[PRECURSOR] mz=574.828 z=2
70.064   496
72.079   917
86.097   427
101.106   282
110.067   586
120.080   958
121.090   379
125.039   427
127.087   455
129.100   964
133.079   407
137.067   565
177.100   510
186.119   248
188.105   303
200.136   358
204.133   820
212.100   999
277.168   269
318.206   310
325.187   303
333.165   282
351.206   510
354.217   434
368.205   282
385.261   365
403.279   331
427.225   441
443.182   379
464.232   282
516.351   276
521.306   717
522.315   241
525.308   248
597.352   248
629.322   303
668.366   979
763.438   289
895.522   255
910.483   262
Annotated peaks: 204.133 -> y2+, 351.206 -> y3+, 521.306 -> y5+, 668.366 -> y6+, 895.522 -> y8+, 525.308 -> y10++, 368.205 -> b4+, 464.232 -> b5-NH3+, 129.100 -> a2+, 212.100 -> internal-PN, 325.187 -> internal-PNL, 70.064 -> Imm-P, 72.079 -> Imm-V, 86.097 -> Imm-L/I, 101.106 -> Imm-K, 120.080 -> Imm-F, 522.315 -> y5+ M+1
Top candidate: VGPNLFGIFGK, almost certain
Formula: C56H85N13O13
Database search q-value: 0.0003
Source protein: Cytochrome c, testis-specific-like (724543, A0A7M7FYZ8)
Residues whose order the peaks leave open: G2-P3, G7-I8, G10-K11

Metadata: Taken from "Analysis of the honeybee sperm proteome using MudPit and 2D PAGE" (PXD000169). The analysed material came from Apis mellifera. Conditions of this sample: material: sperm; time: adult male, 2-3 weeks after emergence; method: MudPIT, strong cation exchange then C18, Agilent QTOF. The proteins were cleaved with trypsin.